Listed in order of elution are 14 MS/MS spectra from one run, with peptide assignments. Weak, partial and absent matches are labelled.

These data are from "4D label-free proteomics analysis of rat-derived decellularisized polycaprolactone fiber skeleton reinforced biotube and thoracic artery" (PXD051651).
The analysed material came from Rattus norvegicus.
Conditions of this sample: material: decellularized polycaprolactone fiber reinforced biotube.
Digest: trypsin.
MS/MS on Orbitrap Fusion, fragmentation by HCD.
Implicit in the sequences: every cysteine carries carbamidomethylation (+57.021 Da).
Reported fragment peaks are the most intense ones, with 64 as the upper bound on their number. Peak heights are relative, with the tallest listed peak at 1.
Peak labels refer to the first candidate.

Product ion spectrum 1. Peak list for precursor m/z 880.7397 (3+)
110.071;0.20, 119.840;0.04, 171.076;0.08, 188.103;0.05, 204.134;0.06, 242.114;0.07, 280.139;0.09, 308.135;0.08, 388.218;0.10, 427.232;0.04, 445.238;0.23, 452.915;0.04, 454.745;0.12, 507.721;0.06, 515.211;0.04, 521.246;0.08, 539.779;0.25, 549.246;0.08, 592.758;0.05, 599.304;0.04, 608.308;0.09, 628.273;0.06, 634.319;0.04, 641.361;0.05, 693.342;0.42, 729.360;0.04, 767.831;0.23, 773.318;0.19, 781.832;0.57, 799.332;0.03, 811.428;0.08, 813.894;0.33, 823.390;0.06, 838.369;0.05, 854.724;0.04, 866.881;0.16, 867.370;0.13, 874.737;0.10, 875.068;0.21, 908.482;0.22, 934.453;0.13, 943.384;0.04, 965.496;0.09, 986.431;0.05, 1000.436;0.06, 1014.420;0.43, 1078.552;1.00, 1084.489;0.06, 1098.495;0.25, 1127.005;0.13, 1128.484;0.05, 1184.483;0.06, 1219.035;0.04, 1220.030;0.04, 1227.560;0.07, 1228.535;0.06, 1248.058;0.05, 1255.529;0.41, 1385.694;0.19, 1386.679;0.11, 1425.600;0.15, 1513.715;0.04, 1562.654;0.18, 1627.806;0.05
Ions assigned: 110.07 imm. H, 171.08 int P(+15.99)G, 204.13 y2, 242.11 int P(+15.99)GA, 308.14 int P(+15.99)GH, 388.22 y4, 427.23 y5-H2O, 445.24 y5, 454.75 y10^2+, 507.72 b11^2+, 539.78 y12^2+, 592.76 b13^2+, 599.30 y13-H2O^2+, 608.31 y13^2+, 628.27 b14^2+, 641.36 y7, 693.34 y15^2+, 773.32 b8, 781.83 b17^2+, 811.43 y9, 813.89 y18^2+, 823.39 y27^3+, 838.37 b18^2+, 874.74 precursor-H2O^3+, 875.07 precursor-NH3^3+, 908.48 y10, 934.45 y21^2+, 943.38 b10, 965.50 y11, 986.43 a11, 1000.44 b22^2+, 1014.42 b11, 1078.55 y12, 1098.50 b24^2+, 1127.01 b25^2+, 1184.48 b13, 1219.04 b27^2+, 1255.53 b14, 1385.69 y15, 1425.60 b16, 1513.72 y17, 1562.65 b17
Best match: GDRGENGSP(+15.99)GAP(+15.99)GAP(+15.99)GHP(+15.99)GPP(+15.99)GPVGPSGK 75%

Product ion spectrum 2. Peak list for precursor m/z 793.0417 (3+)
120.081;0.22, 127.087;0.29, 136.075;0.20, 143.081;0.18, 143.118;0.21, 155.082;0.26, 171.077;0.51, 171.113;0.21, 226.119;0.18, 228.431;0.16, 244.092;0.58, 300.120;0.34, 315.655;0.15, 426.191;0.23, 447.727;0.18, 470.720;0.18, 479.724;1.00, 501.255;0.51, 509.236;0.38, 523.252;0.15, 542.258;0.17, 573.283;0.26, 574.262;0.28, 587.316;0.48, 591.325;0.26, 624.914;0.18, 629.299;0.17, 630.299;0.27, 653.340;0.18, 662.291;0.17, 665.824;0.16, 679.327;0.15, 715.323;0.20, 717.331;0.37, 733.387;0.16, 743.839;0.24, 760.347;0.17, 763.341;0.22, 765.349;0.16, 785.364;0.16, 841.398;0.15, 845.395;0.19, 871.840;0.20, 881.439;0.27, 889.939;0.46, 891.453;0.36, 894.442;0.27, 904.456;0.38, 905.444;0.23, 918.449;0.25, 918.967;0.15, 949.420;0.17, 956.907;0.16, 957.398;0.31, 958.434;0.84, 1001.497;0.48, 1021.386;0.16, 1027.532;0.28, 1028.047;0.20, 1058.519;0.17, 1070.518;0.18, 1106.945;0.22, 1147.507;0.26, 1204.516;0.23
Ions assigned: 426.19 b5, 523.25 b6, 542.26 y11-CH4SO^2+, 574.26 y11^2+, 662.29 y6, 715.32 y14^2+, 743.84 y15^2+, 763.34 y7, 891.45 b10, 949.42 y9, 1027.53 b12-H2O, 1147.51 y11, 1204.52 y12
Best match: TGPP(+15.99)GPP(+15.99)GVVGPQGPTGETGPM(+15.99)GER 25%; alternatively TGPP(+15.99)GPP(+15.99)GVVGPQGPTGETGP(+15.99)MGER 10%
The doubt is over which residue is modified.

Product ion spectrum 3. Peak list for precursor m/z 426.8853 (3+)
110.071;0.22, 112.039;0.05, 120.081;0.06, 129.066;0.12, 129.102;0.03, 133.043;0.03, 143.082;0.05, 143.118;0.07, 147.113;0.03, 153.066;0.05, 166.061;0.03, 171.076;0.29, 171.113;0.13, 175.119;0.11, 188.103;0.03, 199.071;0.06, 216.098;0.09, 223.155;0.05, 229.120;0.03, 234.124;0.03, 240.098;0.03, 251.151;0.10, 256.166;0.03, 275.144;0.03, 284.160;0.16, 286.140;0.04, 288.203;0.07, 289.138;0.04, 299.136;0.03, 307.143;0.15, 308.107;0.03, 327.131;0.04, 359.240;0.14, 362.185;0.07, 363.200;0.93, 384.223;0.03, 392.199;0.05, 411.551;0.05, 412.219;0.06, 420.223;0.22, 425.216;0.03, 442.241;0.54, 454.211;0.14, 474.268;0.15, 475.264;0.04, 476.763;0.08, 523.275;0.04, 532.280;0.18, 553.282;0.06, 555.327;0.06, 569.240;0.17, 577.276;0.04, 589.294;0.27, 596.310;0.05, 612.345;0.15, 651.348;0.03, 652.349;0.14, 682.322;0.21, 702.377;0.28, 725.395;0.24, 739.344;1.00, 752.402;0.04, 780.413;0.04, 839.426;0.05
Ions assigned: 110.07 imm. H, 171.08 a2, 175.12 y1, 199.07 b2, 229.12 y4-NH3^2+, 286.14 y5-H2O^2+, 288.20 y2, 289.14 b5^2+, 299.14 a3, 327.13 b3, 359.24 y3, 420.22 y7^2+, 474.27 y4, 476.76 y8^2+, 532.28 y9-NH3^2+, 577.28 b5, 589.29 y5, 702.38 y6, 839.43 y7
Best match: DT(-18.01)QLHLDDALR 60%; alternatively D(-18.01)TQLHLDDALR 30%
The doubt is over which residue is modified.

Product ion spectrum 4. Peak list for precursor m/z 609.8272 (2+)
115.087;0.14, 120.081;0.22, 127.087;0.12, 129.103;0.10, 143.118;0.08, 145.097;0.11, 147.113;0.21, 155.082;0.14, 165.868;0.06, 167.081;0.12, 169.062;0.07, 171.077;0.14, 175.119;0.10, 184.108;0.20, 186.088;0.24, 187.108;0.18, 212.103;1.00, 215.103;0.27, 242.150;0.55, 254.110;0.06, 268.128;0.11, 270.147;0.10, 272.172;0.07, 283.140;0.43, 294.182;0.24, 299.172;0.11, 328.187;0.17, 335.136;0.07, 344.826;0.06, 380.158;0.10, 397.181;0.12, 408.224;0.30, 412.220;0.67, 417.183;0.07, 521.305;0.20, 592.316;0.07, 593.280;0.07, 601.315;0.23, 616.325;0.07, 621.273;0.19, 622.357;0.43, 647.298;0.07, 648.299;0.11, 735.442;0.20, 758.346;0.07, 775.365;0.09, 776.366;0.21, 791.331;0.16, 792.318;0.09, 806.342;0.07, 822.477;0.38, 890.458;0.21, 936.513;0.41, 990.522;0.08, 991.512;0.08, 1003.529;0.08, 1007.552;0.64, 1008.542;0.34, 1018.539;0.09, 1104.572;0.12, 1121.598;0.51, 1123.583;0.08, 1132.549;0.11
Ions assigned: 120.08 imm. F, 129.10 y1-H2O, 147.11 y1, 184.11 a2, 186.09 int NA, 212.10 b2, 283.14 b3, 294.18 y2, 380.16 b4-NH3, 397.18 b4, 408.22 y3, 521.31 y4, 601.32 precursor-NH3^2+, 622.36 y5, 735.44 y6, 822.48 y7, 936.51 y8, 990.52 y9-NH3, 1007.55 y9, 1104.57 y10-NH3, 1121.60 y10
Best match: PNANSITLNFK 99%
Elemental formula: C54H87N15O17; Matched intensity: 52%

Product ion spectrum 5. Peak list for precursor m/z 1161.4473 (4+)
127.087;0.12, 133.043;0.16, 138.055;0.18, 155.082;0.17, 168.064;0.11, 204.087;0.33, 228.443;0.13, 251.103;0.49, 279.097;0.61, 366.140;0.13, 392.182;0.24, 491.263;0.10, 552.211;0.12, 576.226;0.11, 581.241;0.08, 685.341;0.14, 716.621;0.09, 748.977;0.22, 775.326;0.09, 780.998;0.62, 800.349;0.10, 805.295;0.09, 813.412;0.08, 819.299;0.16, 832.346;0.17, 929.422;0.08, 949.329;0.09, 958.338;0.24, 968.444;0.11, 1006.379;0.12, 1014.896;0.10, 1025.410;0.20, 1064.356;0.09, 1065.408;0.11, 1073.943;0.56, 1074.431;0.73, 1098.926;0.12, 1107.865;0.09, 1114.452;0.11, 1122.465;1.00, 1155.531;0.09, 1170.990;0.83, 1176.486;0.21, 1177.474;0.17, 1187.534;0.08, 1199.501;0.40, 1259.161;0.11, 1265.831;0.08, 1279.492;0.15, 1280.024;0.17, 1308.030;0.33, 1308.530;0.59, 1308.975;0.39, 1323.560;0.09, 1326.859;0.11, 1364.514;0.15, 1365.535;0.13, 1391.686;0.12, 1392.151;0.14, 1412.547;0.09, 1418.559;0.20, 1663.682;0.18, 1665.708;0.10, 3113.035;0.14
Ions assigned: 127.09 int GP-CO, 133.04 imm. C(cam), 155.08 int GP, 251.10 a2, 279.10 b2, 392.18 b3, 491.26 y4, 552.21 b4, 581.24 int PPPCE, 685.34 y6, 781.00 y20^3+, 832.35 y14^2+, 929.42 y8, 949.33 b16-H2O^2+, 958.34 b16^2+, 1006.38 b17-NH3^2+, 1014.90 b17^2+, 1025.41 y17^2+, 1065.41 y18-NH3^2+, 1073.94 y18^2+, 1122.47 y19^2+, 1170.99 y20^2+, 1176.49 y10, 1199.50 y21^2+, 1279.49 y22^2+, 1308.03 y23^2+, 1308.53 y23^2+ isotope, 1323.56 y11, 1364.51 y36^3+, 1412.55 b11, 1663.68 y14
Best match: DYLCDGQEDCRDGSDELGCGPPPPCEPNEFSCEN(+0.98)GHCALK 90%
Elemental formula: C186H276N54O74S6; Matched intensity: 63%

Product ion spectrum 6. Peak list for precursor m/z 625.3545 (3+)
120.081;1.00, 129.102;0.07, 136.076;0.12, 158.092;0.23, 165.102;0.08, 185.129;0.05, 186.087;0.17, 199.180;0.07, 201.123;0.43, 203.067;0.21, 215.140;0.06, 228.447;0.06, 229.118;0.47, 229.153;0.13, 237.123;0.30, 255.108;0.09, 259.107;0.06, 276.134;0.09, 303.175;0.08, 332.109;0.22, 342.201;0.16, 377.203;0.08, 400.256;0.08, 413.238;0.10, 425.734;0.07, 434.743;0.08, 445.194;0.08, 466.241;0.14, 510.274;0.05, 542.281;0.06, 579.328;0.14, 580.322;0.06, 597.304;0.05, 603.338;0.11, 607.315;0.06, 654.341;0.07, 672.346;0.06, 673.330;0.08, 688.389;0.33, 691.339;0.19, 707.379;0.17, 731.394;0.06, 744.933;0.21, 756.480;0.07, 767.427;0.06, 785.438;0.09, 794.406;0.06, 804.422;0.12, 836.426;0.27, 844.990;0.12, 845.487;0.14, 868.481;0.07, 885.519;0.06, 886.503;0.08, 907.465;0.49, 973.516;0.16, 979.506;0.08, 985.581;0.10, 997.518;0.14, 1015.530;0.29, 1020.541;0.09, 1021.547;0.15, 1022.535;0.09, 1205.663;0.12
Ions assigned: 129.10 y1-H2O, 136.08 imm. Y, 158.09 a2, 186.09 b2, 229.15 y2-NH3, 255.11 b3-H2O, 400.26 y4, 603.34 y11^2+, 688.39 y13^2+, 744.93 y14^2+, 756.48 y7, 844.99 y16^2+, 845.49 y16^2+ isotope, 985.58 y9, 1205.66 y11
Best match: NASLIGLGYTQSLRPGVK 90%
Elemental formula: C83H140N24O25; Matched intensity: 22%

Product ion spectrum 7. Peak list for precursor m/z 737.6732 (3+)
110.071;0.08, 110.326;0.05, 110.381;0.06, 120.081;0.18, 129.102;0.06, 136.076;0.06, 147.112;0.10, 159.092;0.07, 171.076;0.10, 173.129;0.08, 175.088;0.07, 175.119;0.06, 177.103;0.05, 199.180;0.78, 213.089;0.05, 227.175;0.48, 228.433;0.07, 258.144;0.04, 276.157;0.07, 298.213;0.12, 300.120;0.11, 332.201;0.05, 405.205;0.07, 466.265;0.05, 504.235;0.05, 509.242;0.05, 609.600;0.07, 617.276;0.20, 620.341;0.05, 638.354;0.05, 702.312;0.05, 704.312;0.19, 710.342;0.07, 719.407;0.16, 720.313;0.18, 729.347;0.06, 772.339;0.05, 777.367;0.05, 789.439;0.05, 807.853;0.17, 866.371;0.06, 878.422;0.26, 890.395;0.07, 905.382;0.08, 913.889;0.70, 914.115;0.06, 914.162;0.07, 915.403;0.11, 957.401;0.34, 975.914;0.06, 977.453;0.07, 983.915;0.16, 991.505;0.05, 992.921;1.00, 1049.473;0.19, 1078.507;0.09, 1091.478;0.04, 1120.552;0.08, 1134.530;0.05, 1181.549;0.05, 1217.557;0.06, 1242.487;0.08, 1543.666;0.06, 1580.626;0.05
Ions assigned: -
Best match: unknown

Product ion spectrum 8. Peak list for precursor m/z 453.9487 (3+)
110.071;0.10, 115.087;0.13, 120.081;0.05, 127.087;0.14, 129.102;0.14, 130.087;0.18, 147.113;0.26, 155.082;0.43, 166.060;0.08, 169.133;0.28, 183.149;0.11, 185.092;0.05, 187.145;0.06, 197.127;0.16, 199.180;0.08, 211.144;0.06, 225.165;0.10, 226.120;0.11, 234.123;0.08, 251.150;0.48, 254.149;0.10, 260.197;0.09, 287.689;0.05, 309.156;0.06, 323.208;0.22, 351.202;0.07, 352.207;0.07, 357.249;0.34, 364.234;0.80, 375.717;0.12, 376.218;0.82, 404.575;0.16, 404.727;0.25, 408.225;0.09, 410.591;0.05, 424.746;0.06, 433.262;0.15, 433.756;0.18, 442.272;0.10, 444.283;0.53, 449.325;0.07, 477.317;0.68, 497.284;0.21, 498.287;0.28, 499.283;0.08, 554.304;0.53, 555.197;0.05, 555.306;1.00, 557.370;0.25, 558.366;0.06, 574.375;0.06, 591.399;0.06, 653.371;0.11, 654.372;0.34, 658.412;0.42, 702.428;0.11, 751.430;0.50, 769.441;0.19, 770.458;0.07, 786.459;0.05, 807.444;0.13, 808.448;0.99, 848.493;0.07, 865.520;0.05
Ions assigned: 110.07 imm. H, 129.10 y1-H2O, 130.09 y1-NH3, 147.11 y1, 251.15 b2, 260.20 y2, 287.69 b5^2+, 357.25 y3, 364.23 b3, 433.26 y8-H2O^2+, 433.76 y8-NH3^2+, 444.28 y4, 449.33 a4, 477.32 b4, 557.37 y5, 574.38 b5, 658.41 y6, 702.43 b6, 769.44 y7-NH3, 865.52 y8-H2O
Best match: LHLIPQTLSPLK 99%
Elemental formula: C64H110N16O16; Matched intensity: 37%

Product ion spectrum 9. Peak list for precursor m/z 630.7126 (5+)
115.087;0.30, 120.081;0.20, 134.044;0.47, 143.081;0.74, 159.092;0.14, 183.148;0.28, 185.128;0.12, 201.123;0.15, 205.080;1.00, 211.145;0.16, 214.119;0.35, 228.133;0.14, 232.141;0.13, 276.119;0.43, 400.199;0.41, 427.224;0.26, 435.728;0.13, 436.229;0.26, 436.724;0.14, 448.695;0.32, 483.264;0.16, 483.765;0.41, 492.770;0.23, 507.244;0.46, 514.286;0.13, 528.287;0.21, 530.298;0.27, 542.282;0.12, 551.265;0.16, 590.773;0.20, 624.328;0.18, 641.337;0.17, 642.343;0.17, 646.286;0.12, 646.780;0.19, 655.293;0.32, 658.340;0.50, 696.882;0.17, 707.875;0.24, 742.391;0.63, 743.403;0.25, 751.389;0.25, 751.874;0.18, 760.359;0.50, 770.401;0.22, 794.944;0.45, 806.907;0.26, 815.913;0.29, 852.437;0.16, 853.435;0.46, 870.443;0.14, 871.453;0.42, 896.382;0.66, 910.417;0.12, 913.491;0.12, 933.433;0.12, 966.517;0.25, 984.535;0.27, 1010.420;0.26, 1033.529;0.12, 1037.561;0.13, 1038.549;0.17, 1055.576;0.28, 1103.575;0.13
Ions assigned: 120.08 imm. F, 201.12 b2, 448.70 y7^2+, 507.24 y13^3+, 590.77 y10^2+, 646.29 y11-H2O^2+, 646.78 y11-NH3^2+, 655.29 y11^2+, 658.34 b12^2+, 707.88 b13^2+, 742.39 b14-H2O^2+, 751.39 b14^2+, 760.36 y13^2+, 806.91 b15-H2O^2+, 815.91 b15^2+, 896.38 y7, 1010.42 y8
Best match: ISLPHFLHASPDVSEPIEGLNPNEDEHR 90%
Elemental formula: C138H209N39O46; Matched intensity: 32%

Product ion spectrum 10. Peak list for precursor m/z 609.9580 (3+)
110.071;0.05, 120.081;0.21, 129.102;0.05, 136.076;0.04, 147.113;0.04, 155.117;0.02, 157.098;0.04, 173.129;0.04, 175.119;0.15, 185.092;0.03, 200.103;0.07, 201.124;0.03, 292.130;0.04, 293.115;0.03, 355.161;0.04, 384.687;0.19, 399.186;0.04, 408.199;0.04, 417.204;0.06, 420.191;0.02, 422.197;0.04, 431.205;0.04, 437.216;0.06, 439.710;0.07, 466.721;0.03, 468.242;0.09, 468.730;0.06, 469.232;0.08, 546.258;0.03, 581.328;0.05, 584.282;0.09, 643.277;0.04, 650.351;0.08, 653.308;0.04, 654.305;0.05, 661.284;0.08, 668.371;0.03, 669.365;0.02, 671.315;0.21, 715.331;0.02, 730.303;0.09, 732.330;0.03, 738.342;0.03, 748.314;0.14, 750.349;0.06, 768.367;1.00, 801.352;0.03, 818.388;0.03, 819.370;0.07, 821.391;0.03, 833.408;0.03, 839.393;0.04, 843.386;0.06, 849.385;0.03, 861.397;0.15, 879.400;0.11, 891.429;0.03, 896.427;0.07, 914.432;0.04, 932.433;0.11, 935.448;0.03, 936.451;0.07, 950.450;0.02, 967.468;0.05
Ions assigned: 120.08 imm. F, 157.10 int PS-CO, 173.13 int SL-CO, 175.12 y1, 185.09 int PS, 200.10 int AQ, 201.12 int SL, 384.69 y6^2+, 399.19 b3, 420.19 y3-NH3, 422.20 b7-H2O^2+, 431.21 b7^2+, 437.22 y3, 439.71 y7-H2O^2+, 466.72 b8^2+, 546.26 b4, 584.28 y4, 643.28 b5-H2O, 653.31 y5-H2O, 661.28 b5, 671.32 y5, 730.30 b6-H2O, 748.31 b6, 750.35 y6-H2O, 768.37 y6, 833.41 a7, 843.39 b7-H2O, 861.40 b7, 879.40 y7-NH3, 896.43 y7, 914.43 b8-H2O, 932.43 b8, 967.47 y8
Best match: (+26.02)-EKDFDSLAQPSFFDR 80%

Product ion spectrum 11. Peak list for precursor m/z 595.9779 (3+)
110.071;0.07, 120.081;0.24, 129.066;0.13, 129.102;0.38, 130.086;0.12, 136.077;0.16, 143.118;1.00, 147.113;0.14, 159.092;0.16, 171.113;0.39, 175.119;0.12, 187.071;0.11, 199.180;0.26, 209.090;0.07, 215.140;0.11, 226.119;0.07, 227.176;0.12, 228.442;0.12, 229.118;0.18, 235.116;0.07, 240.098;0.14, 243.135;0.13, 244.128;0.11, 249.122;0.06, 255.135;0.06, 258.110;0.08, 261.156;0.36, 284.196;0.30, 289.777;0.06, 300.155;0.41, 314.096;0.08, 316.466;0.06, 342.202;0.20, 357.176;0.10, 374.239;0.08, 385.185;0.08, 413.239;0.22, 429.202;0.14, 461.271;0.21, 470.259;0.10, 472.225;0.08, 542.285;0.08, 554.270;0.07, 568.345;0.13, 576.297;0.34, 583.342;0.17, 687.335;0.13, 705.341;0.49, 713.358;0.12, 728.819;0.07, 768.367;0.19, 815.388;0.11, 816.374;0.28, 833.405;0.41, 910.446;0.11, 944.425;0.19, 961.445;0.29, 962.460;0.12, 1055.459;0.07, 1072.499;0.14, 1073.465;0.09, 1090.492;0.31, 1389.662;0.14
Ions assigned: 129.10 y1-H2O, 130.09 y1-NH3, 143.12 a2, 147.11 y1, 171.11 b2, 187.07 int DA, 199.18 int II-CO, 215.14 int LE-CO, 227.18 int II, 229.12 int LD, 240.10 int EQ-H2O, 243.14 int LE, 244.13 y2-NH3, 258.11 int EQ, 261.16 y2, 284.20 b3, 300.16 int LDA, 342.20 int ILD, 374.24 y3, 413.24 int ILDA, 461.27 y4, 472.23 y8-H2O^2+, 576.30 y5, 583.34 b6, 687.34 y6-H2O, 705.34 y6, 815.39 y7-H2O, 816.37 y7-NH3, 833.41 y7, 944.43 y8-NH3, 961.45 y8, 1072.50 y9-H2O, 1073.47 y9-NH3, 1090.49 y9, 1389.66 y12
Best match: GIILDALEQQEDSINK 99%
Elemental formula: C76H128N20O29; Matched intensity: 74%

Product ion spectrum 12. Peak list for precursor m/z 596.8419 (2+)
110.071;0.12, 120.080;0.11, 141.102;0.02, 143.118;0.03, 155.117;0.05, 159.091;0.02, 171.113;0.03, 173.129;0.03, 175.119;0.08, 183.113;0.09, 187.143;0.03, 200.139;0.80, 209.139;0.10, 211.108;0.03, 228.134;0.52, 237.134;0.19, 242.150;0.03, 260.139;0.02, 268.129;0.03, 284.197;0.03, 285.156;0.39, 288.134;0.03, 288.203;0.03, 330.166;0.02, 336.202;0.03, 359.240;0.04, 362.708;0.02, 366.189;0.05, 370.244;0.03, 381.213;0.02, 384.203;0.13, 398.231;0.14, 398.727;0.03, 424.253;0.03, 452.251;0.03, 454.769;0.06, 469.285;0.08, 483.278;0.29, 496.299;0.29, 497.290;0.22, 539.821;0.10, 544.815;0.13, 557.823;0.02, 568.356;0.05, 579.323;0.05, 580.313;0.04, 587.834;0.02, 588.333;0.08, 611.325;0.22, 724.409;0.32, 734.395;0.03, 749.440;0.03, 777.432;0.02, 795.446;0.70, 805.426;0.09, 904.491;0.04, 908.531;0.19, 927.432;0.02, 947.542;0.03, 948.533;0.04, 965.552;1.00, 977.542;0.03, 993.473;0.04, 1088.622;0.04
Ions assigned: 110.07 imm. H, 143.12 int LG-CO, 171.11 int LG, 175.12 y1, 200.14 a2, 211.11 b2-NH3, 228.13 b2, 242.15 int GLA, 268.13 b3-NH3, 284.20 int LGL, 285.16 b3, 288.20 y2, 359.24 y3, 362.71 y6^2+, 381.21 b4-NH3, 398.23 y7^2+, 452.25 b5-NH3, 454.77 y8^2+, 483.28 y9^2+, 496.30 y4, 539.82 y10^2+, 587.83 precursor-H2O^2+, 588.33 precursor-NH3^2+, 611.33 y5, 724.41 y6, 777.43 y7-H2O, 795.45 y7, 908.53 y8, 947.54 y9-H2O, 948.53 y9-NH3, 965.55 y9
Best match: NLGLALDHALR 99%
Elemental formula: C52H89N17O15; Matched intensity: 75%

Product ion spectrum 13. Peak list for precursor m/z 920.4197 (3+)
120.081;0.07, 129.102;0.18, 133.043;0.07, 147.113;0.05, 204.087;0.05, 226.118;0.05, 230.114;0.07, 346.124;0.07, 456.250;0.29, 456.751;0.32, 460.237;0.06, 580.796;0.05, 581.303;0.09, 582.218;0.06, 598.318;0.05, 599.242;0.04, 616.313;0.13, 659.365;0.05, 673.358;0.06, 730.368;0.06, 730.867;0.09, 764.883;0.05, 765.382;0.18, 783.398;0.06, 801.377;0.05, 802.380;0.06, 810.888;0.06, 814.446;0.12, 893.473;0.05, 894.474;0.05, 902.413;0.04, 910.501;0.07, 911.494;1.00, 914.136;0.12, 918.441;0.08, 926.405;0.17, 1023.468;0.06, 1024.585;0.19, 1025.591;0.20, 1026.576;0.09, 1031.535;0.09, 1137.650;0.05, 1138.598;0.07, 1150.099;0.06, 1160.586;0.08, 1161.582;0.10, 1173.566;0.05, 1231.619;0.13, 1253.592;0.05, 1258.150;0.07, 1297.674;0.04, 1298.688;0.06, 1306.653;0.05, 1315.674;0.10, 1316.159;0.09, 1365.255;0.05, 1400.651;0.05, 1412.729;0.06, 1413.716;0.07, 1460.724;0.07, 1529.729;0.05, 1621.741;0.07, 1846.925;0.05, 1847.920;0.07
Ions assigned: 120.08 imm. F, 129.10 y1-H2O, 133.04 imm. C(cam), 147.11 y1, 582.22 b7-NH3, 599.24 b7, 926.41 y8, 1253.59 y11, 1400.65 y12
Best match: GPN(+0.98)GNSAPFQLQM(+15.99)FDIVCSTSWASK 45%; alternatively GPNGN(+0.98)SAPFQLQM(+15.99)FDIVCSTSWASK 10%

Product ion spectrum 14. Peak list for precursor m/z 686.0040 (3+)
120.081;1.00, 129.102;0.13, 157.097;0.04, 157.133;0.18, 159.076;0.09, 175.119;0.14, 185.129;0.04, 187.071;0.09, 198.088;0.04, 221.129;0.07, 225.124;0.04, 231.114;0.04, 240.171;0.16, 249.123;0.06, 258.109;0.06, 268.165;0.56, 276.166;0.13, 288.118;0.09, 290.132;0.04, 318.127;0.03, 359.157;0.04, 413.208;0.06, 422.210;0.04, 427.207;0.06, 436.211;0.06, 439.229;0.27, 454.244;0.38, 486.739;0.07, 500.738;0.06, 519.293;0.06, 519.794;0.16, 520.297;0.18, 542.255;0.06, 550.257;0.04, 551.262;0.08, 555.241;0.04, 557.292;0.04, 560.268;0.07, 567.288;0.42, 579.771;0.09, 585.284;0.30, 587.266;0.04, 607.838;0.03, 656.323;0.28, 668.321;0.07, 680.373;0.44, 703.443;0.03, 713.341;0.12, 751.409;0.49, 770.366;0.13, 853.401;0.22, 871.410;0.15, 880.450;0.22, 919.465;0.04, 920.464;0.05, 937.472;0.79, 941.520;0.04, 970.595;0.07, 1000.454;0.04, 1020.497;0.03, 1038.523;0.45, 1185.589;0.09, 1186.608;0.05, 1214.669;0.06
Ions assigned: 120.08 imm. F, 157.13 int AL-CO, 159.08 int GT, 175.12 y1, 185.13 int AL, 187.07 int GE, 221.13 int TF-CO, 231.11 int TF-H2O, 240.17 a2, 249.12 int TF, 258.11 int GEA, 268.17 b2, 276.17 y2, 288.12 int TGE, 290.13 int WM-CO, 318.13 int WM, 359.16 int TGEA, 439.23 y3, 454.24 b3, 550.26 y4-NH3, 557.29 a4, 567.29 y4, 585.28 b4, 656.32 b5, 680.37 y5, 713.34 b6, 751.41 y6, 770.37 b7, 853.40 b8-H2O, 871.41 b8, 880.45 y7, 919.47 y8-H2O, 937.47 y8, 1038.52 y9, 1185.59 y10
Best match: (+26.02)-LQWMAGGTFTGEALQYTR 90%
Matched intensity: 81%